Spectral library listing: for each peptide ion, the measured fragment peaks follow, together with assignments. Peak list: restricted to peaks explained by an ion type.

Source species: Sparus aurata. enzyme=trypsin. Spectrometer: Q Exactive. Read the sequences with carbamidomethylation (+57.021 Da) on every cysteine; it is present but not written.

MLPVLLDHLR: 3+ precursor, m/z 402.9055
86.097 100 L/I immonium
88.040 4 D immonium
104.053 39 M immonium
110.071 25 H immonium
112.087 3 R-NH3 immonium
158.092 2 y1-NH3
169.133 81 int. PV-CO
175.118 27 y1
183.149 3 int. LP-CO
185.164 7 int. VL-CO
197.128 44 int. PV
199.180 7 int. LL-CO
211.144 3 int. LP
213.134 3 y3++
213.159 4 int. VL
217.136 91 a2
223.155 2 int. HL-CO
227.175 2 int. LL
245.131 8 b2
251.150 3 int. HL
253.092 2 int. DH
270.647 2 y4++
288.202 9 y2
310.211 12 int. LPV
321.530 14 y8+++
327.189 5 y5++
383.731 14 y6++
408.234 3 y3-NH3
425.260 32 y3
433.264 7 y7++
479.261 4 int. LLDH
481.792 9 y8++
523.261 2 y4-NH3
538.322 2 int. PVLLD
540.287 21 y4
653.370 33 y5
749.429 3 y6-NH3
766.453 51 y6
865.522 12 y7
Reliability: firm